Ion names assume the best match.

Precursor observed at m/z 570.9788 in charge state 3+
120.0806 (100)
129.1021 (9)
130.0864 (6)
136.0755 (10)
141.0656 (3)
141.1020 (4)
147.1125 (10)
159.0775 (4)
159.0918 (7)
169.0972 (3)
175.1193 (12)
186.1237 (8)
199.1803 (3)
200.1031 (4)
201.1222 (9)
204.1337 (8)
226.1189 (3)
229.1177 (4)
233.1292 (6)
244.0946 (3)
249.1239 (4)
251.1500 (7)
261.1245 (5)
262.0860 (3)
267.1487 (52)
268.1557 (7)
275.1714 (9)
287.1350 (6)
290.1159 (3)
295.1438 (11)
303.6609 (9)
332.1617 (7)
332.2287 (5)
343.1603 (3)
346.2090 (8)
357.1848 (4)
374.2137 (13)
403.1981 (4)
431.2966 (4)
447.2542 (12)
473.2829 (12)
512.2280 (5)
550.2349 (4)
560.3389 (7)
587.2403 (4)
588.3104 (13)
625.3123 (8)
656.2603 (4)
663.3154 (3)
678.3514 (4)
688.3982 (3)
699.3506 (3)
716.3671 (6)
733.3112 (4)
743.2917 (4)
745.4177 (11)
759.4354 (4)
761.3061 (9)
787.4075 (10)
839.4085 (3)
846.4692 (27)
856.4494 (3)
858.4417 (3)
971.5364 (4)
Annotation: 129.1021 is y1-H2O, 130.0864 is y1-NH3, 147.1125 is y1, 251.1500 is b2, 332.2287 is y2, 431.2966 is y3, 512.2280 is b4, 625.3123 is b5, 759.4354 is y6, 839.4085 is b7
Peptide candidates: {"LHNM(+15.99)IVDLDNVVK(+57.02)K": 0.40, "none of these": 0.60}
Precursor neutral mass: 1709.915 Da

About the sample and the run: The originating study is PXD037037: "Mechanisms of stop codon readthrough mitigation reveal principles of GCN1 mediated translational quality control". Species listed for the study: Caenorhabditis elegans and Homo sapiens. Proteins were subjected to digestion with trypsin. Data were collected with HCD fragmentation on Q Exactive HF.